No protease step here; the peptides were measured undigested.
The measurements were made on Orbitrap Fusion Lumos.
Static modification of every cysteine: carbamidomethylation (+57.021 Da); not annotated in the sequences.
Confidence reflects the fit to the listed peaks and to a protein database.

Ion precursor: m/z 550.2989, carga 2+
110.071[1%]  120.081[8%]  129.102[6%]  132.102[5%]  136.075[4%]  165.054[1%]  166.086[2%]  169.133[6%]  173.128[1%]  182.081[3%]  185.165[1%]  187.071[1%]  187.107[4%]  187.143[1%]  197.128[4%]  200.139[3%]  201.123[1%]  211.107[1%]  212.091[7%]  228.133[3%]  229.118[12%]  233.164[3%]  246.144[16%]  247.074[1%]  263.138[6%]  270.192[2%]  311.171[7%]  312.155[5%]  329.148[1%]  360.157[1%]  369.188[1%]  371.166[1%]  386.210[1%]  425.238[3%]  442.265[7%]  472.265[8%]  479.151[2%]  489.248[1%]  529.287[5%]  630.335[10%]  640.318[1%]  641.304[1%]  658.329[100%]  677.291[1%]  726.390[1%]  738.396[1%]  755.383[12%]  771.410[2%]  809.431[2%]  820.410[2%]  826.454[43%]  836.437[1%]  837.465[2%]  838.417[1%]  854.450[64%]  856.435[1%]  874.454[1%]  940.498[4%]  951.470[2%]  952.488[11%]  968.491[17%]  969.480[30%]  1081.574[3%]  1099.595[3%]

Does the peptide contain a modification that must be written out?
Yes. The peptide carries the following: oxidation on M3.

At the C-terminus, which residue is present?
It is valine (V).

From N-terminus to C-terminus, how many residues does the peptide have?
Number of residues: 9.

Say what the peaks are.
658.329 → b5
854.450 → b7
826.454 → a7
246.144 → y2
229.118 → y2-NH3
755.383 → b6
630.335 → a5
442.265 → y4
169.133 → int. PV-CO
529.287 → b4
197.128 → int. PV
228.133 → y2-H2O
425.238 → y4-NH3
856.435 → y7-H2O
641.304 → b5-NH3
836.437 → b7-H2O
369.188 → b6-H2O^2
640.318 → b5-H2O

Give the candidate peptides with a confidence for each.
KPM[Oxidation]REPVQV, 0.99